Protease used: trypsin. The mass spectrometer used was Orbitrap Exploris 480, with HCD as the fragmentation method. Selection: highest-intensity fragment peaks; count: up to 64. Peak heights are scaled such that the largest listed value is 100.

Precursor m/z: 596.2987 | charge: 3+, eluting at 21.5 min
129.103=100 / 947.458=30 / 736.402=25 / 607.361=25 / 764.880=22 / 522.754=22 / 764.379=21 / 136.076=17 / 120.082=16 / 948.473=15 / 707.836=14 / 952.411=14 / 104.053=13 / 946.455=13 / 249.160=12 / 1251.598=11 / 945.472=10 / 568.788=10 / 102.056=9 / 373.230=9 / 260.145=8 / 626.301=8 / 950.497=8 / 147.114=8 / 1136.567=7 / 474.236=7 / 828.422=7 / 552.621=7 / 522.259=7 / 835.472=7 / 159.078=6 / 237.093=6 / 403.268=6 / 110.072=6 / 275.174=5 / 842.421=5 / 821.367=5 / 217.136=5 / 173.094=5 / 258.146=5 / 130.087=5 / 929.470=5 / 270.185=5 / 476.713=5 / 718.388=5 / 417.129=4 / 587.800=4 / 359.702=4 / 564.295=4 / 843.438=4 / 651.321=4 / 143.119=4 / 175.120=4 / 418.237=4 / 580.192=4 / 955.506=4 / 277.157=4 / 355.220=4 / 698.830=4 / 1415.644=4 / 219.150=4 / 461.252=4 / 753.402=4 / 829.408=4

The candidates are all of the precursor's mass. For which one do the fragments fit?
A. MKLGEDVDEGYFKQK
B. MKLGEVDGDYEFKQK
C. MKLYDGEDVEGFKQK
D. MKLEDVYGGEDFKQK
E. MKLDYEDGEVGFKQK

C; MKLYDGEDVEGFKQK.

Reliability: confident, 99%
Ions assigned: {"y1": 147.114, "y2": 275.174, "y3": 403.268, "y5": 607.361, "y6": 736.402, "y7": 835.472, "y7++": 418.237, "y8": 950.497, "y10": 1136.567, "y10++": 568.788, "y11": 1251.598, "y11++": 626.301, "y12++": 707.836, "y13++": 764.379, "y14++": 828.422, "y14+++": 552.621, "b2": 260.145, "b3": 373.230, "b5": 651.321, "b8": 952.411, "b8++": 476.713, "y1-H2O": 129.103, "y1-NH3": 130.087, "y2-NH3": 258.146, "y6-H2O": 718.388, "y6-H2O++": 359.702, "y12-H2O++": 698.830, "b3-H2O": 355.220, "LY-CO internal": 249.160, "LY internal": 277.157, "DGED internal": 417.129, "GFKQ internal": 461.252, "imm. E": 102.056, "imm. M": 104.053, "imm. F": 120.082, "imm. Y": 136.076, "y13++ iso1": 764.880}